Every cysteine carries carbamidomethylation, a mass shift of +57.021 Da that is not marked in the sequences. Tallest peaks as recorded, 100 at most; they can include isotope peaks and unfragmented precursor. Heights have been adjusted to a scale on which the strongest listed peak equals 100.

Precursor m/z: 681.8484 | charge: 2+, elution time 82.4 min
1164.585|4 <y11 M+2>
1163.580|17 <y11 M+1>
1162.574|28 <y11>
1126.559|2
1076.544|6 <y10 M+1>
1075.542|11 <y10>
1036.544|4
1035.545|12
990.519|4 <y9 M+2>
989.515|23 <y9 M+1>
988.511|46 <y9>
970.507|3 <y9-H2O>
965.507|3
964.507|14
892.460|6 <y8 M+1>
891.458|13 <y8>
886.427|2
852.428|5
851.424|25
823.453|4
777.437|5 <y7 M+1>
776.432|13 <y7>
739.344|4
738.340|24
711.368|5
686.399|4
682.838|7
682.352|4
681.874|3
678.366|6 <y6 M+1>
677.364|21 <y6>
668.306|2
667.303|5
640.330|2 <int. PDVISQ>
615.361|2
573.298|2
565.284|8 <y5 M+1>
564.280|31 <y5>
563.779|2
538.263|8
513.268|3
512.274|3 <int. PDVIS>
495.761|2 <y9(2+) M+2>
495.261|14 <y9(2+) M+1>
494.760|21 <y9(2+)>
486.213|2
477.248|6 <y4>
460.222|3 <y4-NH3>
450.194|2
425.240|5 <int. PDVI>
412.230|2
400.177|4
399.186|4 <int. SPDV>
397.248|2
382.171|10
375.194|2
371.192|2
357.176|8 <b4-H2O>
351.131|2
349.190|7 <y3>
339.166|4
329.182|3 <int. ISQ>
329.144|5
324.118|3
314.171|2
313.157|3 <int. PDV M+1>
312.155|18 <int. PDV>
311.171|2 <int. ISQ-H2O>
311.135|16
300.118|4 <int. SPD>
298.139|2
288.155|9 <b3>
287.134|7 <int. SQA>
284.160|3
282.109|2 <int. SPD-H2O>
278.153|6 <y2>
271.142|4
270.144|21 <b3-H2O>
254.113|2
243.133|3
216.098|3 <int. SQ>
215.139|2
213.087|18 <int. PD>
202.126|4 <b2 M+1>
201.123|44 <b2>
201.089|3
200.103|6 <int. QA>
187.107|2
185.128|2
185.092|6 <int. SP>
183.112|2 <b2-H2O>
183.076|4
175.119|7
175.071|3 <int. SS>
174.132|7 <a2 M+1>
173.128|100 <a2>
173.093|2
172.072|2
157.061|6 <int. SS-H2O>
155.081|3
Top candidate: SLSSPDVISQAMK (high, 99%)
Modified residues: none | Monoisotopic mass: 1361.6861 Da | Precursor error: -2.8 ppm | Matched intensity: 70% | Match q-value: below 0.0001 | From protein: Transcriptional regulator, CarD family (SPO1420, Q5LTJ4) | Protein positions: 66-78 | Organism: Ruegeria pomeroyi
Apparently also in the isolation window: EAQALIAEYAER (2+, m/z 682.35): y1 at 175.119 | b2 at 201.089 | b3 at 329.144 | b5 at 513.268 | y4 at 538.263 | y5 at 667.303 | y6 at 738.340 | y7 at 851.424 | y8 at 964.507 | y9 at 1035.545

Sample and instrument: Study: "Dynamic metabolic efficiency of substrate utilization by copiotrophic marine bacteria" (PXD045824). Species listed for the study: Alteromonas macleodii and Ruegeria pomeroyi DSS-3. Proteins were digested with trypsin. The mass spectrometer used for acquisition was Orbitrap Fusion.